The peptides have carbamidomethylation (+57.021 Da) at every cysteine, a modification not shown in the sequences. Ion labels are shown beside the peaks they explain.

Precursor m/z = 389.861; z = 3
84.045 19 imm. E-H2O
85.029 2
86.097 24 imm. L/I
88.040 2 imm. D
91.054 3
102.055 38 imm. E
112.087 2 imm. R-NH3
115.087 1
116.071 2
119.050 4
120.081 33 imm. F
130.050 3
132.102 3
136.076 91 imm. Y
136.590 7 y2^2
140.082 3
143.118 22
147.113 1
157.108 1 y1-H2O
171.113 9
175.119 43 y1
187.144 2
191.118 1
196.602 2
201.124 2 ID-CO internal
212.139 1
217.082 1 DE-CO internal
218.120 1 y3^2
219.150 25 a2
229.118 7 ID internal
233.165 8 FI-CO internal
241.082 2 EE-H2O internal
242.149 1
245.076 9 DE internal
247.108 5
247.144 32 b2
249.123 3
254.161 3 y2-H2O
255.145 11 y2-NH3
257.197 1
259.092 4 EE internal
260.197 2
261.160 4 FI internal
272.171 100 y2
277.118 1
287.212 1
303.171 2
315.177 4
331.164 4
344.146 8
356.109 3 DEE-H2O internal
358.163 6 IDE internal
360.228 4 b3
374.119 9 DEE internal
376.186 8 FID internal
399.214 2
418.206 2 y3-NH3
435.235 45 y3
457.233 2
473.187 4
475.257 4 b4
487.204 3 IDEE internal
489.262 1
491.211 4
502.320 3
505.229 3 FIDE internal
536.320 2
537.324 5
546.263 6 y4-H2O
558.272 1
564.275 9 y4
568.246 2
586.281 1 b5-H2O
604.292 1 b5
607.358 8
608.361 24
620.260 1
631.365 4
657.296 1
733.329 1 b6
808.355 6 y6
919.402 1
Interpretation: VFIDEEYPR
Reliability: secure, 99%
Runners-up: none in contention
Formula: C54H78N12O17
Calculated monoisotopic mass: 1166.5608 Da
Matched intensity: 79%
Cleavages seen: 7 of 8
Protein: 5-methyltetrahydropteroyltriglutamate--homocysteine S-methyltransferase (SMACR_05345, A0A8S8ZWH3)
Neutral mass: 1166.561 Da

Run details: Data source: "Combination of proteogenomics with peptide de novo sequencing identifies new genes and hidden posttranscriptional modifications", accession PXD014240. The origin of the sample is Sordaria macrospora. Recorded for this sample: strain: R19027 (wild type); genotype: wild type; genome: PRJNA391581; material: mycelium; time: 7 days; medium: BMM liquid medium; method: trypsin digestion, pH 8. Enzyme: trypsin.